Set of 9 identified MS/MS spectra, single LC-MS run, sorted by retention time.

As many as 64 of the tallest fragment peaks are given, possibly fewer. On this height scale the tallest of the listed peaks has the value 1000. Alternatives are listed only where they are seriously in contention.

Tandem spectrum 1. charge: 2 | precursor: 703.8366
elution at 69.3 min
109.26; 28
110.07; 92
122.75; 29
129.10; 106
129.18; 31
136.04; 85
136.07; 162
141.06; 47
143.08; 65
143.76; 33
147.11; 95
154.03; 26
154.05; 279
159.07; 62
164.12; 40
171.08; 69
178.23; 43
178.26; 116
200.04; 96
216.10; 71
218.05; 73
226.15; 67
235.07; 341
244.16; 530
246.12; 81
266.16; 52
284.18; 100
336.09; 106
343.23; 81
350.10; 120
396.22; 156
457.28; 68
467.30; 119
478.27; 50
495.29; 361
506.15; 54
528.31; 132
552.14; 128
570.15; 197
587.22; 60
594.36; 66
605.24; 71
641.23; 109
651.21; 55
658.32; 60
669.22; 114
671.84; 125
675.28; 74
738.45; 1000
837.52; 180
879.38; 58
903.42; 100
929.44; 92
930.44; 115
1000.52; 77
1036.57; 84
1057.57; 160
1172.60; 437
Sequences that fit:
* SM(ox)NVPIDMNEIK | very likely
Fragment annotation: {"y10": 1172.60, "b2": 235.07, "y1-H2O": 129.10, "y1": 147.11, "b2-CH4SO": 171.08, "b6": 658.32}

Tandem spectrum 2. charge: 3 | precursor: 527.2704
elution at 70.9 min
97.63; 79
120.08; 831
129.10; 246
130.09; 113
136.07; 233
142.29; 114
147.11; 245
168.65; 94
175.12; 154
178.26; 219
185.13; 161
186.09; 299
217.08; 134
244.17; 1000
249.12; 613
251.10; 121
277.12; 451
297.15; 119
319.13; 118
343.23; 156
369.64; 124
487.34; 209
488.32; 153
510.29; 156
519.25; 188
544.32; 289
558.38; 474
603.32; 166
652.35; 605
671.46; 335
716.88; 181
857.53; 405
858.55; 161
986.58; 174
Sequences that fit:
* FETDTEGEIAAIRK | near certain
Fragment annotation: {"immonium F": 120.08, "a2": 249.12, "y12²⁺": 652.35, "y5": 558.38, "b2": 277.12, "y8": 857.53, "y6": 671.46, "y10²⁺": 544.32, "y1": 147.11, "y4": 487.34, "y13²⁺": 716.88, "y9": 986.58, "y1-NH3": 130.09}

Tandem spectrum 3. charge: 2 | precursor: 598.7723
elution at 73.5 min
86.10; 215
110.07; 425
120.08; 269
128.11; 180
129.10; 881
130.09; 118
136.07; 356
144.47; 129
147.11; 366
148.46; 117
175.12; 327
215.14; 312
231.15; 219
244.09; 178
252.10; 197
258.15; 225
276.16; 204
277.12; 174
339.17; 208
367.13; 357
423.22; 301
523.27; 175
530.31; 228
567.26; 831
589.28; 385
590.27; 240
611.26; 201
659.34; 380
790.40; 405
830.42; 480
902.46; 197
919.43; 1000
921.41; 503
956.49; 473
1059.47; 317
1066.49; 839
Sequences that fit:
* HNDPFYFEK | near certain
Fragment annotation: {"y1-H2O": 129.10, "immonium H": 110.07, "y1": 147.11, "b3": 367.13, "immonium Y": 136.07, "y8": 1059.47, "y3": 423.22, "immonium F": 120.08, "precursor-NH3²⁺": 590.27, "y2-H2O": 258.15, "b5": 611.26, "b2": 252.10, "y1-NH3": 130.09}

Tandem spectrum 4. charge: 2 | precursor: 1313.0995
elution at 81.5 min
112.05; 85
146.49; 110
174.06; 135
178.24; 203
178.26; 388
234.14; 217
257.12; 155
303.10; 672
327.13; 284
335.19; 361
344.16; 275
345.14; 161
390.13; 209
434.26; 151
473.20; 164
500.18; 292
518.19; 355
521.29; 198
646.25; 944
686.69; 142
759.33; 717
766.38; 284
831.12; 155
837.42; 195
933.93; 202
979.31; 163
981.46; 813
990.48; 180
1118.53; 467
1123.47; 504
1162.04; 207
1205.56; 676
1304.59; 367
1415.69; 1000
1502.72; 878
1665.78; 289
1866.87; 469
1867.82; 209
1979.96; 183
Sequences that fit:
* [+42.0106]-MESQQLSNYSPISHGSAC[+71.0371]ASVTSK | very likely
Fragment annotation: {"y14": 1415.69, "b5": 646.25, "y15": 1502.72, "y10": 981.46, "b6": 759.33, "y12": 1205.56, "b2": 303.10, "b9": 1123.47, "y18": 1866.87, "y11": 1118.53, "precursor-NH3²⁺": 1304.59, "y3": 335.19, "b4": 518.19, "b4-H2O": 500.18, "y16": 1665.78, "internal ESQ-H2O": 327.13, "y7": 766.38, "internal SQQ": 344.16, "y2": 234.14, "b3": 390.13, "y22²⁺": 1162.04, "y18²⁺": 933.93, "y5": 521.29, "y8": 837.42, "y19": 1979.96, "y19²⁺": 990.48, "internal ESQQ": 473.20, "internal ESQ": 345.14, "internal QQ": 257.12, "y4": 434.26, "b1": 174.06}

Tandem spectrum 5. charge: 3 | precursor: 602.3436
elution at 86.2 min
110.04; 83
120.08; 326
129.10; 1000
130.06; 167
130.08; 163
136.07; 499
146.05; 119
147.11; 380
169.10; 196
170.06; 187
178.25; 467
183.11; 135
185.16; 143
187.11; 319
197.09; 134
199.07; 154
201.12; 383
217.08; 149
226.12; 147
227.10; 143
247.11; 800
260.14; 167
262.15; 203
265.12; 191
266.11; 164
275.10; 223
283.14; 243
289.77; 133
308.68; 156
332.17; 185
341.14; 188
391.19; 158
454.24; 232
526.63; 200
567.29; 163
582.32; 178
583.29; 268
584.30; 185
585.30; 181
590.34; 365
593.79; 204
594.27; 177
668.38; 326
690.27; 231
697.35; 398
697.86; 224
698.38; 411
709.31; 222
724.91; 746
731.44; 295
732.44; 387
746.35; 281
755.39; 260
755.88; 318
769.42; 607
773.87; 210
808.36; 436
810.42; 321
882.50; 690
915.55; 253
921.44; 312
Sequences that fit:
* DLKPENLLLTHDGVLK | very likely
Fragment annotation: {"y1-H2O": 129.10, "y13²⁺": 724.91, "y8": 882.50, "y7": 769.42, "b6": 697.35, "a2": 201.12, "y1": 147.11, "b7": 810.42, "internal PEN": 341.14, "y1-NH3": 130.08}

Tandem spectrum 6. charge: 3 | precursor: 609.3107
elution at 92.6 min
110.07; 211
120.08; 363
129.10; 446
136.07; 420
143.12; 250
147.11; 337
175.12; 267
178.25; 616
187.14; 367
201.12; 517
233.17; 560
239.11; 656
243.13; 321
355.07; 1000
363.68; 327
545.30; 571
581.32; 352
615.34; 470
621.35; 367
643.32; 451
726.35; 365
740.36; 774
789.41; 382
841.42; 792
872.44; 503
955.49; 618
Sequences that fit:
* THVFSATQLTAM(ox)FIDK | very likely
Fragment annotation: {"y7": 841.42, "y6": 740.36, "b2": 239.11, "b8": 872.44, "b6": 643.32, "y1-H2O": 129.10, "b13²⁺": 726.35, "immonium F": 120.08, "y1": 147.11, "b7-H2O²⁺": 363.68, "immonium H": 110.07}

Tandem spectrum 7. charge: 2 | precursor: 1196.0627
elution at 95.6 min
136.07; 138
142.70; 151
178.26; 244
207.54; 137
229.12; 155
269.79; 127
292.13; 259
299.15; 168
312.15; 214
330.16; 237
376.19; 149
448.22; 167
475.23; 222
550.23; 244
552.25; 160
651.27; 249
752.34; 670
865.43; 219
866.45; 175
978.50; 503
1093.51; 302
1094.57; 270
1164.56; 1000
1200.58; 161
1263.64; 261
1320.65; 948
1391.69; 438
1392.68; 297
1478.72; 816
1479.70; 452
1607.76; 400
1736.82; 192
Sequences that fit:
* VETYYQESAGVADLITTC[+71.0371]SGGR | very likely
Fragment annotation: {"y11": 1164.56, "y13": 1320.65, "y15": 1478.72, "y7": 752.34, "y9": 978.50, "y14": 1391.69, "y16": 1607.76, "y10": 1093.51, "y12": 1263.64, "internal YQ": 292.13, "y5": 550.23, "b3": 330.16, "y8": 865.43, "b3-H2O": 312.15, "b2": 229.12, "y4": 376.19, "immonium Y": 136.07}

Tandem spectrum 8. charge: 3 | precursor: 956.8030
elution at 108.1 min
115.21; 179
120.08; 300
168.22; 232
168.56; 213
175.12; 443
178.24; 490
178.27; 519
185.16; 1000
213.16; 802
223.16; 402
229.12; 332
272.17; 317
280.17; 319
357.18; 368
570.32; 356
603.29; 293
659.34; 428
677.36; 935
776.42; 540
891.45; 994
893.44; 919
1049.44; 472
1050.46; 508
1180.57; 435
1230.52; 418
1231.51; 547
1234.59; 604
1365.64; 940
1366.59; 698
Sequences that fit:
* VLSANTTAPFSVESVMDDIDVSSQLSR | very likely
Fragment annotation: {"a2": 185.16, "y8": 891.45, "y12": 1365.64, "y6": 677.36, "b2": 213.16, "y11": 1234.59, "y7": 776.42, "y1": 175.12, "y6-H2O": 659.34, "internal VE": 229.12, "immonium F": 120.08}

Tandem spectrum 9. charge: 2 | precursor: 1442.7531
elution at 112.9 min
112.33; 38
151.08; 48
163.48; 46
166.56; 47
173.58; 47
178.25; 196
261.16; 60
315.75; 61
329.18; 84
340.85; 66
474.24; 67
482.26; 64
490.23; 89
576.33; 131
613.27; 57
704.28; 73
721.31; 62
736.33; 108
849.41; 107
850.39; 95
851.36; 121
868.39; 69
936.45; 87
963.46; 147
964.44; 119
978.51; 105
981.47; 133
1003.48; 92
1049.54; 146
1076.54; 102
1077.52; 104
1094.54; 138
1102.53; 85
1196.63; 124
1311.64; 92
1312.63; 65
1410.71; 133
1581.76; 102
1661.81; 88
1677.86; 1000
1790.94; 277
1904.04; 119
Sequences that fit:
* GGLTYNDFLILPGLVDFASSEVSLQTK | very likely
Fragment annotation: {"y16": 1677.86, "y17": 1790.94, "b9-H2O": 963.46, "y10": 1049.54, "b10": 1094.54, "b9": 981.47, "y13": 1410.71, "y5": 576.33, "y11": 1196.63, "b8-NH3": 851.36, "b9-NH3": 964.44, "y18": 1904.04, "y9": 978.51, "b10-NH3": 1077.52, "b10-H2O": 1076.54, "y12": 1311.64, "internal NDFL": 490.23, "b4": 329.18, "b7-NH3": 704.28, "b8": 868.39, "b5-H2O": 474.24, "internal PGLVD": 482.26, "b7": 721.31, "internal FL": 261.16}

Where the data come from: Sample details: organism: Saccharomyces cerevisiae. Enzymatic digestion was performed using trypsin. The peptide ions were fragmented by HCD.